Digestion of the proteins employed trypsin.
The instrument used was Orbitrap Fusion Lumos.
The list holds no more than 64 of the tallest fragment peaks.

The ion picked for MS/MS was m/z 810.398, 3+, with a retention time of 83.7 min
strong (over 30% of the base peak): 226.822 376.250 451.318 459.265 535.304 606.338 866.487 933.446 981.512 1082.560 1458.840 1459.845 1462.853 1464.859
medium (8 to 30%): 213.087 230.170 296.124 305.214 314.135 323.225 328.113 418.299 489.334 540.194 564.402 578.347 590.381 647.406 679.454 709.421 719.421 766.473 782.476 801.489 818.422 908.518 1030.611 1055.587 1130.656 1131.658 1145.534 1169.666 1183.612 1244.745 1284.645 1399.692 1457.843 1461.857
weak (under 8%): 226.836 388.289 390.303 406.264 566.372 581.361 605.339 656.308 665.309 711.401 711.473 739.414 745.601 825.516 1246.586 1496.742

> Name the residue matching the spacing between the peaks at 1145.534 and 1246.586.
Difference 101.052, in line with threonine (T) (residue mass 101.048).

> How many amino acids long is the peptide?
The peptide has 20 residues.

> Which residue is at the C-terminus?
R, that is, arginine.

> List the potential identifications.
(tmtpro)-TEAPDDPDTTTDFLFGGGLR
Certainty: secure
Next best: none in contention

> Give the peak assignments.
y5 459.265
y7 719.421
y8 866.487
y9 981.512
y10 1082.560
y11 1183.612
y12 1284.645
y13 1399.692
y14 1496.742
b1 406.264
b2 535.304
b3 606.338
b5 818.422
b6 933.446
b8 1145.534
b9 1246.586
a3 578.347
PDT-H2O internal 296.124
PDT internal 314.135
PDD internal 328.113
PDDPD internal 540.194
tag ion 305.214
Likely also present: (tmtpro)-AITGFNFIK(tmtpro), 2+, precursor 809.99. Ions: y1 451.318, b2 489.334, y2 564.402, b3 590.381, b4 647.406, y3 711.473, y4 825.516, b6 908.518, b7 1055.587, y7 1130.656